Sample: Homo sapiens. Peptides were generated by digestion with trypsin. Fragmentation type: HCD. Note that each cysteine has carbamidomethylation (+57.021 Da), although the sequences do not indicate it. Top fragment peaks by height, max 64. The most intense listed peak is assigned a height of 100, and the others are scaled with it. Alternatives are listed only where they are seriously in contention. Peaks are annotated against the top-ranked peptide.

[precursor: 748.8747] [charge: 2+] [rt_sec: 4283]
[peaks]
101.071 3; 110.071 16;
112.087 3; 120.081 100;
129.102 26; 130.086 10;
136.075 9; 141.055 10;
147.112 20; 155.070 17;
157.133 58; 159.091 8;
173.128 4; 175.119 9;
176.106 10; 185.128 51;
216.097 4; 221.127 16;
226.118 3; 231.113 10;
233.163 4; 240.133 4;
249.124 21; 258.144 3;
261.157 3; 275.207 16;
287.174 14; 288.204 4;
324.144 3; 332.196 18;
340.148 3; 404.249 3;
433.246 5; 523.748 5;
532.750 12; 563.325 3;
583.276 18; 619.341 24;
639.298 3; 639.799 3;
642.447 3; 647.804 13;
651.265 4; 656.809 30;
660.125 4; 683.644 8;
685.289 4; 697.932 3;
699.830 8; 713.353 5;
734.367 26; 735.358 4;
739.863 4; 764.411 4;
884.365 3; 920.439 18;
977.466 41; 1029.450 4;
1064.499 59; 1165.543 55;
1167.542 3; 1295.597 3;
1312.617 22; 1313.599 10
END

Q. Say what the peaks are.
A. 120.081 immonium F, 1064.499 y9, 157.133 a2, 1165.543 y10, 185.128 b2, 977.466 y8, 656.809 y11++, 129.102 y1-H2O, 734.367 y6, 619.341 y5, 1312.617 y11, 249.124 internal-FT, 147.112 y1, 583.276 y10++, 920.439 y7, 332.196 b3, 275.207 y2, 221.127 internal-FT-CO, 647.804 y11-H2O++, 532.750 y9++, 130.086 y1-NH3, 231.113 internal-FT-H2O, 159.091 immonium W, 713.353 y12++, 523.748 y9-H2O++, 433.246 b4, 233.163 internal-LF-CO, 739.863 precursor-H2O++, 240.133 internal-EK-H2O, 216.097 internal-NT, 1295.597 y11-NH3, 404.249 y3, 258.144 internal-EK, 261.157 internal-LF

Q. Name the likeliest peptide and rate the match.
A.
#1 ALFTSGWN[+0.9840]NTEKK [confident]

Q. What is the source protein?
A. Kelch-like protein 10 (KLHL10, Q6JEL2), residues 66 to 78.